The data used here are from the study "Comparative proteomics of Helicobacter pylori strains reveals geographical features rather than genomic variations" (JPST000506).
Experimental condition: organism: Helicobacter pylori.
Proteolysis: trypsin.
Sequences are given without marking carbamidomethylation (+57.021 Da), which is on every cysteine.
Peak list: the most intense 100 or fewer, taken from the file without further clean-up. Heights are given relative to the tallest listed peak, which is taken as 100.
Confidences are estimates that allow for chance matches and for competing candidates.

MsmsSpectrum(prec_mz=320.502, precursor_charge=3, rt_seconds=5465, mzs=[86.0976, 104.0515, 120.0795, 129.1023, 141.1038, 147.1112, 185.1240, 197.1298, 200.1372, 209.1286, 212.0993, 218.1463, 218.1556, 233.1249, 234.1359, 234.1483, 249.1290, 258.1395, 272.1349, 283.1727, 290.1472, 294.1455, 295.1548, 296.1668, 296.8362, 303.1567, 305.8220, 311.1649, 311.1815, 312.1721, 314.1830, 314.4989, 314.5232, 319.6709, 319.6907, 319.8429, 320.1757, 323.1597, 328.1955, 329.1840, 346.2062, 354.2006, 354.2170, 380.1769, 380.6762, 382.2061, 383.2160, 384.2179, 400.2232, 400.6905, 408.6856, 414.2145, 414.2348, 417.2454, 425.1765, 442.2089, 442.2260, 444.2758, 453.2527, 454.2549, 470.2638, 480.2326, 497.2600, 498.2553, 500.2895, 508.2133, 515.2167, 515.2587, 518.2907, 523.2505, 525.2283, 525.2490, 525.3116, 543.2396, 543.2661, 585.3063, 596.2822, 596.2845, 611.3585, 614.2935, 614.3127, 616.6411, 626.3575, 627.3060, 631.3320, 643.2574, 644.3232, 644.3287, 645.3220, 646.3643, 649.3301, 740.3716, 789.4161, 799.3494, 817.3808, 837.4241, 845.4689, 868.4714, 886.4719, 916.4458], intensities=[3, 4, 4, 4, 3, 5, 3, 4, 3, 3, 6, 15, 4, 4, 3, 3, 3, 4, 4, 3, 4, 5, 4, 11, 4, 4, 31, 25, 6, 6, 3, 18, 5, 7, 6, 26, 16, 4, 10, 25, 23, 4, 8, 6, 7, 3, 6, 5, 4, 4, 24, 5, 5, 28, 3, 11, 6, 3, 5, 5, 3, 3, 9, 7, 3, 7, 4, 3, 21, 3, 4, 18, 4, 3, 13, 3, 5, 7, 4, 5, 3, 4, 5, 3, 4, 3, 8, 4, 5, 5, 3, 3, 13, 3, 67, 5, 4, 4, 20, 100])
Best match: NPVMTAQAK
Certainty: 99%
PTMs: none; Elemental formula: C40H70N12O13S; Matched intensity: 33%; Cleavages seen: 8 of 8; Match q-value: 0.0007; Source protein: Cytochrome c-553 (jhp_1148, Q9ZJZ9)
Fragment assignments: 417.2454 is y_4 | 329.1840 is y_3-NH3 | 311.1649 is b_3 | 346.2062 is y_3 | 518.2907 is y_5 | 525.2490 is b_5-H2O | 314.4989 is precursor-H2O^3+ | 218.1463 is y_2 | 543.2661 is b_5 | 442.2089 is b_4 | 328.1955 is y_3-H2O | 596.2845 is b_6-H2O | 212.0993 is b_2 | 414.2145 is a_4 | 294.1455 is b_3-NH3 | 614.2935 is b_6 | 147.1112 is y_1 | 845.4689 is y_8 | 400.2232 is y_4-NH3 | 104.0515 is imm(M) | 129.1023 is y_1-H2O | 631.3320 is y_6-H2O | 283.1727 is a_3 | 425.1765 is b_4-NH3 | 500.2895 is y_5-H2O | 515.2587 is a_5 | 209.1286 is y_4^2+ | 649.3301 is y_6 | 200.1372 is y_2-H2O